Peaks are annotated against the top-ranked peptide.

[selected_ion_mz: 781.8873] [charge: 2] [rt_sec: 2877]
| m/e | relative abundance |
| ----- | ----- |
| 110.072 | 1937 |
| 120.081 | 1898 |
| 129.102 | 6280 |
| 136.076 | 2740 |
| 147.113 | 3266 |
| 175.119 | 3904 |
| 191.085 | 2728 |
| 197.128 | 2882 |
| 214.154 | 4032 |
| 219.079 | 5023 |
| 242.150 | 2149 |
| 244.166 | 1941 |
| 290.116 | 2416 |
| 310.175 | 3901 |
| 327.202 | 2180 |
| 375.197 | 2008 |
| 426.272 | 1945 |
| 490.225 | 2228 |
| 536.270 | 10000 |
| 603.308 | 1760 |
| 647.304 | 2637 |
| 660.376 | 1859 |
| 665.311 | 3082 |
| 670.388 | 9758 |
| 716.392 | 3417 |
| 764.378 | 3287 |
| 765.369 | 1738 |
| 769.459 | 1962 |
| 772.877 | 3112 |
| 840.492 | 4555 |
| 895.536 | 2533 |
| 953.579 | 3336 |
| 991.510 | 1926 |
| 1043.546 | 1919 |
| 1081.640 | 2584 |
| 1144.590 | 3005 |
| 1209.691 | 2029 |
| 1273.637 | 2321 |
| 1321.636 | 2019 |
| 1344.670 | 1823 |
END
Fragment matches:
mz,ion
147.113,y1
310.175,y2
536.270,y4
665.311,y5
764.378,y6
991.510,y8
1321.636,y11
242.150,b2
129.102,y1-H2O
647.304,y5-H2O
214.154,a2
772.877,p-H2O++
327.202,int. NLV
136.076,Imm-Y
Rank 1: QLNSENLVEPEYK
Match probability: 99%
Chemical formula: C68H107N17O25
Calculated monoisotopic mass: 1561.7624 Da
Share of listed intensity explained: 41%
From protein: 28S ribosomal protein S22, mitochondrial (A0A7M7R175)
Location: 64-76
Organism: Nasonia vitripennis

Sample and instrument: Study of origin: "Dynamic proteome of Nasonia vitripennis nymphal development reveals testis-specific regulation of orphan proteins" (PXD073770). Organism of origin: Nasonia vitripennis. Protease for the digest: trypsin. Tandem mass spectra were obtained on Q Exactive HF.